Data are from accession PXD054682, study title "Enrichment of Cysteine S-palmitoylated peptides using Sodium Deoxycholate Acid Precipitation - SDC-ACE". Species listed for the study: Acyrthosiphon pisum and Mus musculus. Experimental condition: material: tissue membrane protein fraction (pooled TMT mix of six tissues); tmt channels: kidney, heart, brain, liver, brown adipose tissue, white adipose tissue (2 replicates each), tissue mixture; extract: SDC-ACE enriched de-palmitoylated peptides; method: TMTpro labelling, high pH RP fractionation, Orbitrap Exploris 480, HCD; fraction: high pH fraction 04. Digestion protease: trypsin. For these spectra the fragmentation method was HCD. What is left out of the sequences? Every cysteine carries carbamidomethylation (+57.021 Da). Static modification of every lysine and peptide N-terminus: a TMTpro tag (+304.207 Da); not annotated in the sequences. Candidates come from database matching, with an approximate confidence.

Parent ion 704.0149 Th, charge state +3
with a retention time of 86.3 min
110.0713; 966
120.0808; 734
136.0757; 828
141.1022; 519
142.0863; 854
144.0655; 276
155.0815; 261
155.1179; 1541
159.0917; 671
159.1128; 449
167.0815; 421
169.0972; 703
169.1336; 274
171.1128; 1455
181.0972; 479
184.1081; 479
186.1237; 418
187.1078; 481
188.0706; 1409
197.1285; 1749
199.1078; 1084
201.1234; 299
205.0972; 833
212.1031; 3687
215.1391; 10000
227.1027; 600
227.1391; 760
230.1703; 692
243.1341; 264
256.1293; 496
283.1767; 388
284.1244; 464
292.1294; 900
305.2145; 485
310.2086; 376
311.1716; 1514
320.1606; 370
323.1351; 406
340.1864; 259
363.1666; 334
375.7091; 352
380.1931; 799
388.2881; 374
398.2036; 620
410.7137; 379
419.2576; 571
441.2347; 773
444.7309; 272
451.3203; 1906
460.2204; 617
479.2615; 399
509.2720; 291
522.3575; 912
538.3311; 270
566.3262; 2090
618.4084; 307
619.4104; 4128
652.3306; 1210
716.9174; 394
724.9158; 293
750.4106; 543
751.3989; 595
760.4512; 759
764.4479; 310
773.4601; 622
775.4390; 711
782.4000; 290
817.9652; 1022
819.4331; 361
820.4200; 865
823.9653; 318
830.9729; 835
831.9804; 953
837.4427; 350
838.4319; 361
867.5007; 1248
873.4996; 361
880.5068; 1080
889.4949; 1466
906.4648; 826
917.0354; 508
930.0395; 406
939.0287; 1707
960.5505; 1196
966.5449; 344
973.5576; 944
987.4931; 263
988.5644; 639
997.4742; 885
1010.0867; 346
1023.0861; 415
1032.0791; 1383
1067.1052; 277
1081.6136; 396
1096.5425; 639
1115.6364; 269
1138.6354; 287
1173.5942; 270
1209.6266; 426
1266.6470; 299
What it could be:
  NFPSSCVLGPEGTPASW 0.90
Modified residues: only the fixed ones | Calculated mass: 2109.0162 Da | Mass error: +3.2 ppm | Backbone bonds with an ion: 12 of 16 | Taxon: Mus musculus | Observed mass: 2109.023 Da | Cleavage: one end was not made by the enzyme | Residues whose order the peaks leave open: P3-S4, P10-T13
Assignments: 120.0808 = immonium F, 159.0917 = immonium W, 205.0972 = y1+, 292.1294 = y2+, 305.2145 = whole tag, 363.1666 = y3+, 419.2576 = b1+, 460.2204 = y4+, 538.3311 = a2+, 566.3262 = b2+, 750.4106 = b4+, 819.4331 = b5-H2O+, 820.4200 = b5-NH3+, 837.4427 = b5+, 997.4742 = b6+, 1096.5425 = b7+, 1209.6266 = b8+, 1266.6470 = b9+